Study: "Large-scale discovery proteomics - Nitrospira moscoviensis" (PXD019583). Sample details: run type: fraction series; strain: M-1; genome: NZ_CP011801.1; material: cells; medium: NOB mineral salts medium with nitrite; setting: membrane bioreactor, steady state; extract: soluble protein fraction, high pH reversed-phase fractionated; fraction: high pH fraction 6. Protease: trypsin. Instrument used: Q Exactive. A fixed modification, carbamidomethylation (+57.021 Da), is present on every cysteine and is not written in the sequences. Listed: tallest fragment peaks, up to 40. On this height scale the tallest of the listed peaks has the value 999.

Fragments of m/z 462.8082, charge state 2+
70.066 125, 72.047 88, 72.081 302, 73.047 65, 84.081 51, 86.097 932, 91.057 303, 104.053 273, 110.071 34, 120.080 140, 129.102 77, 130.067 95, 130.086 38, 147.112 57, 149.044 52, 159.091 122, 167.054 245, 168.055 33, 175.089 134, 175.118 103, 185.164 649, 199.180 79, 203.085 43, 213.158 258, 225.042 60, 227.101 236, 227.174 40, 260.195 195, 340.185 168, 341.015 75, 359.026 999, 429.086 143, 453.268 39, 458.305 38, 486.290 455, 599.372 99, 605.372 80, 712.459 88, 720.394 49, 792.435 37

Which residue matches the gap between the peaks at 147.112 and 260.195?
Spacing 113.083 -> leucine or isoleucine (L/I), residue mass 113.084.

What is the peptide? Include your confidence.
LVILPEIK - confident, 99%

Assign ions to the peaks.
70.066  imm P
72.081  imm V
84.081  imm K-17
86.097  imm L/I
129.102  y1-18
130.086  y1-17
147.112  y1
185.164  a2
199.180  IL-28 internal
213.158  b2
227.101  PE internal
227.174  IL internal
260.195  y2
340.185  LPE internal
453.268  ILPE internal
486.290  y4
599.372  y5
712.459  y6

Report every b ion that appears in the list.
b2.

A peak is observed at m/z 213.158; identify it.
Assignment for m/z 213.158: b2, i.e. the first 2 residues (LV), charge 1+.

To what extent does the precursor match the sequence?
The deviation from the calculated m/z of 462.8101 is -4.0 ppm.